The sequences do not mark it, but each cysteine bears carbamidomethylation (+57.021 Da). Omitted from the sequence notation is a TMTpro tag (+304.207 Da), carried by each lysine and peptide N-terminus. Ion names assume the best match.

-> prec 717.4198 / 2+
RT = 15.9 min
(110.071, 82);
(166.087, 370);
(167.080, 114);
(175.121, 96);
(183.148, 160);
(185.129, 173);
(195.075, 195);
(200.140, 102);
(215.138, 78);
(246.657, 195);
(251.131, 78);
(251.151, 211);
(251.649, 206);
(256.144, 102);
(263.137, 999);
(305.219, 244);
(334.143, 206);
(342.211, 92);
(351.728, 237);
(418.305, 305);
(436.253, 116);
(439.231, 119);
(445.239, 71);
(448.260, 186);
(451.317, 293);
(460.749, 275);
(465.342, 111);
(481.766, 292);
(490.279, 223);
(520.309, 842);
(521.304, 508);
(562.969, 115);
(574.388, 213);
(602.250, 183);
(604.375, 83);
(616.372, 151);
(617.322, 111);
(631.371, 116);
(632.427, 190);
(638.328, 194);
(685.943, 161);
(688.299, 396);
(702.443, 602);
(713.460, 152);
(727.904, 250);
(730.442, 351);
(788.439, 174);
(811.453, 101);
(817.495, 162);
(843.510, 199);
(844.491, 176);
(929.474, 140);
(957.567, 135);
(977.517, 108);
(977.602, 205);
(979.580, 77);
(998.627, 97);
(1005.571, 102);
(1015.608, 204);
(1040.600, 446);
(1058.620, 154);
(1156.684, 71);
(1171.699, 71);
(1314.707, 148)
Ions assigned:
| m/z | ion |
|---|---|
| 166.087 | y1 +F |
| 263.137 | y2 +P |
| 817.495 | y7 |
| 520.309 | b2 +TN |
| 730.442 | b4 +PL |
| 844.491 | b5 +N |
| 957.567 | b6 +I |
| 1058.620 | b7 +T |
| 1171.699 | b8 +L |
| 1040.600 | b7-H2O |
| 439.231 | int NPLN |
Top candidate: TNPLNITLPF [99%]
Mods: only the fixed ones
Molecular formula: C61[13C]7H109N13[15N]2O18
Theoretical neutral mass: 1432.8251 Da
Matched intensity: 29%
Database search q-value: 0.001
Protein match: Heat shock 70 kDa protein 12A (HSPA12A, O43301)
Location: 398-407
Species: Homo sapiens
Measured neutral mass: 1432.825 Da
Cleavage: one end was not made by the enzyme
Residues the ladder does not order: T1-N2

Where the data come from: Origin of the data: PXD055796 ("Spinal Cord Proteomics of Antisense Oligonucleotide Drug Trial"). The sample under study is from Homo sapiens. Recorded for this sample: run type: fraction series; material: spinal cord tissue; extract: high-pH reversed-phase peptide fraction; fraction: 23. Proteins were subjected to digestion with trypsin. Peptides were fragmented with HCD and the spectra were recorded on Orbitrap Astral.